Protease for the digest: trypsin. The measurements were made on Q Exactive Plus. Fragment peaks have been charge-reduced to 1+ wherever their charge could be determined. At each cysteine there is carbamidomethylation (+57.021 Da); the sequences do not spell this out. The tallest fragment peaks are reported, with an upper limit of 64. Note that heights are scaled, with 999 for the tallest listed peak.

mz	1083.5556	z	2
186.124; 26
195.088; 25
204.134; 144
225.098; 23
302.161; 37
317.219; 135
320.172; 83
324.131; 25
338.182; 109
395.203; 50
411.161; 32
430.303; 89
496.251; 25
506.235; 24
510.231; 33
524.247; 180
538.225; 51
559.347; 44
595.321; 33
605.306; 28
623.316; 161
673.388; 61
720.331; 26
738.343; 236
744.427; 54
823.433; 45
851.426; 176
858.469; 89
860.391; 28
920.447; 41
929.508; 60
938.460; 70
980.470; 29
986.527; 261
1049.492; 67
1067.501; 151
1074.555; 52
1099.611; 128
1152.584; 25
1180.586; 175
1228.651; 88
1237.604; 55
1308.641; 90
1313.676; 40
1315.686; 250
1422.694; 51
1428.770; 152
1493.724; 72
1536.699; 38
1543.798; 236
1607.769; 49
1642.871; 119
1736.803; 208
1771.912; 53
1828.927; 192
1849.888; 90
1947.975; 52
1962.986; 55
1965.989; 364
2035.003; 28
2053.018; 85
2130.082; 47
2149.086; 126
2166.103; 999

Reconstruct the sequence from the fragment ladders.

The neutral mass is 2165.097 Da for the 2+ precursor at m/z 1083.5556.

y ladder, read from the C-terminal end, beginning with water plus a proton (19.018):
y2 204.134: +185.116 = tentatively G + K, order unknown
y3 317.219: +113.085 = L/I
y4 430.303: +113.084 = L/I
y5 559.347: +129.044 = E
y6 673.388: +114.041 = N
y7 744.427: +71.039 = A
y8 858.469: +114.042 = N
y9 929.508: +71.039 = A
y10 986.527: +57.019 = G
y11 1099.611: +113.084 = L/I
y12 1228.651: +129.040 = E
y13 1315.686: +87.035 = S
y14 1428.770: +113.084 = L/I
y15 1543.798: +115.028 = D
y16 1642.871: +99.073 = V
y17 1771.912: +129.041 = E
y18 1828.927: +57.015 = G
y19 1965.989: +137.062 = H
y20 2053.018: +87.029 = S
Gap between the last y ion and the whole peptide (MH+): 113.09 = L/I

b fragments, read from the N-terminus, starting with one proton (1.007):
b 338.182: +337.175 = an unassigned stretch
b 395.203: +57.021 = G
b 524.247: +129.044 = E
b 623.316: +99.069 = V
b 738.343: +115.027 = D
b 851.426: +113.083 = L/I
b 938.460: +87.034 = S
b 1067.501: +129.041 = E
b 1180.586: +113.085 = L/I
b 1237.604: +57.018 = G
b 1308.641: +71.037 = A
b 1422.694: +114.053 = N
b 1493.724: +71.030 = A
b 1607.769: +114.045 = N
b 1736.803: +129.034 = E
b 1849.888: +113.085 = L/I
b 1962.986: +113.098 = L/I
What is left from the last b ion to MH+ less water: 185.11 = tentatively G + K, order unknown

What the steps support is LSHGEVDLSELGANANELL[gap 185.116]; they leave the rest open. L = Leu or Ile.

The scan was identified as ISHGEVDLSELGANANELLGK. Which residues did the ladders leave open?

The gap of 185.116 is GK, calculated 185.116.
The peptide's calculated mass is 2165.096 Da.

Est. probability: 0.99
Annotated peaks: y2-H2O (186.124), internal HG (195.088), y2 (204.134), internal SH (225.098), y3 (317.219), b3-H2O (320.172), internal HGE (324.131), b3 (338.182), b4 (395.203), internal SHGE (411.161), y4 (430.303), a5 (496.251), b5-H2O (506.235), b5 (524.247), y5 (559.347), a6 (595.321), b6-H2O (605.306), b6 (623.316), y6 (673.388), b7-H2O (720.331), b7 (738.343), y7 (744.427), a8 (823.433), b8 (851.426), y8 (858.469), b17-NH3^2 (860.391), b9-H2O (920.447), y9 (929.508), b9 (938.460), y10 (986.527), b10-H2O (1049.492), b10 (1067.501), precursor-H2O^2 (1074.555), y11 (1099.611), a11 (1152.584), b11 (1180.586), y12 (1228.651), b12 (1237.604), b13 (1308.641), y13 (1315.686), b14 (1422.694), y14 (1428.770), b15 (1493.724), y15 (1543.798), b16 (1607.769), y16 (1642.871), b17 (1736.803), y17 (1771.912), y18 (1828.927), b18 (1849.888), y19-H2O (1947.975), b19 (1962.986), y19 (1965.989), y20-H2O (2035.003), y20 (2053.018), precursor (2166.103)